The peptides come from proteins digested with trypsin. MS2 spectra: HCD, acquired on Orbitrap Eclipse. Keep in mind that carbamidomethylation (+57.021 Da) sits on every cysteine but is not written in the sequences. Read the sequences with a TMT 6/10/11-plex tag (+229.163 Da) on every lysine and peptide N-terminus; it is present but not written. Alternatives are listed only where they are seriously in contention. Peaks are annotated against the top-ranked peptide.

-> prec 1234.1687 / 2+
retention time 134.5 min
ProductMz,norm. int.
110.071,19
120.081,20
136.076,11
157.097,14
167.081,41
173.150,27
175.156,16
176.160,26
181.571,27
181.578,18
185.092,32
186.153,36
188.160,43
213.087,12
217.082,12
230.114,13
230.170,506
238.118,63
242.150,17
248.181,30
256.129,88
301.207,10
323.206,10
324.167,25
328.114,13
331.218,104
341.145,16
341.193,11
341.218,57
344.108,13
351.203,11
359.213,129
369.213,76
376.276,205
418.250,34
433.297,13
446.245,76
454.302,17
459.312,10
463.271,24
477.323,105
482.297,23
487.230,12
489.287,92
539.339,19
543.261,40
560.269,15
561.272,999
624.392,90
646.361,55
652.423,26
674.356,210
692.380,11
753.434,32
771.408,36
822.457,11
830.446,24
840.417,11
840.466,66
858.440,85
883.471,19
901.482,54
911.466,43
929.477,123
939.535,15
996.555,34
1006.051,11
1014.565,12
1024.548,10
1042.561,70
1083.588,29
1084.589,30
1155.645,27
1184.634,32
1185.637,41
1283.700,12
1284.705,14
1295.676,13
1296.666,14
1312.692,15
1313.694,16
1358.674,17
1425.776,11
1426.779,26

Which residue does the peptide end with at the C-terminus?
Lysine, i.e. K.

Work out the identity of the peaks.
376.28 (y1+), 477.32 (y2+), 624.39 (y3+), 753.43 (y4+), 840.47 (y5+), 939.54 (y6+), 996.56 (y7+), 1083.59 (y8+), 1184.63 (y9+), 1312.69 (y10+), 1425.78 (y11+), 359.21 (b1+), 446.25 (b2+), 561.27 (b3+), 674.36 (b4+), 771.41 (b5+), 858.44 (b6+), 929.48 (b7+), 1042.56 (b8+), 1155.65 (b9+), 1283.70 (b10+), 459.31 (y2-H2O+), 822.46 (y5-H2O+), 1295.68 (y10-NH3+), 543.26 (b3-H2O+), 911.47 (b7-H2O+), 1024.55 (b8-H2O+), 331.22 (a1+), 418.25 (a2+), 646.36 (a4+), 830.45 (a6+), 901.48 (a7+), 1014.57 (a8+), 157.10 (GV internal), 167.08 (PS-H2O internal), 185.09 (PS internal), 217.08 (SE internal), 230.11 (QT internal), 238.12 (PSA-H2O internal), 242.15 (LQ internal), 256.13 (PSA internal), 369.21 (LPSA internal), 482.30 (PSAIL internal), 120.08 (imm. F), 230.17 (whole tag), 1084.59 (y8+ iso1), 1185.64 (y9+ iso1), 1284.71 (b10+ iso1), 1313.69 (y10+ iso1)

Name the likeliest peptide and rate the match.
1) ESDLPSAILQTSGVSEFTK	99%